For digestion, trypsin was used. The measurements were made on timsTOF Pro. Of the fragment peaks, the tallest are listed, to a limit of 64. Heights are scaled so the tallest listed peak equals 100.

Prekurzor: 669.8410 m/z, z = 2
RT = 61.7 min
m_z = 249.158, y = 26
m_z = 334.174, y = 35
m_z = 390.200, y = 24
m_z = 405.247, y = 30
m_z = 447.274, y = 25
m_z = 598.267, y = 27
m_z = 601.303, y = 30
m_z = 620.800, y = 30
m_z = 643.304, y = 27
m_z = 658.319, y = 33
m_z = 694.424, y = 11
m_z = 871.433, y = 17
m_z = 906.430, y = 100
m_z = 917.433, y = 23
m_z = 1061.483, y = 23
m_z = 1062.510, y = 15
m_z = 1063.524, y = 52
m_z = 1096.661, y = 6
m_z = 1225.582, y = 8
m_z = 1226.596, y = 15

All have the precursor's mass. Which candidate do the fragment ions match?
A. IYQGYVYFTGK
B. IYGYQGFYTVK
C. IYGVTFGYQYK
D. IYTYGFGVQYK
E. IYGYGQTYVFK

The answer is C, IYGVTFGYQYK. Matches (b and y ions) = 2 for A, 3 for B, 6 for C, 2 for D and 3 for E.

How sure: 99%
Explained peaks:
601.303  y4+
658.319  y5+
906.430  y7+
1062.510  y9+
1225.582  y10+
334.174  b3+
249.158  a2+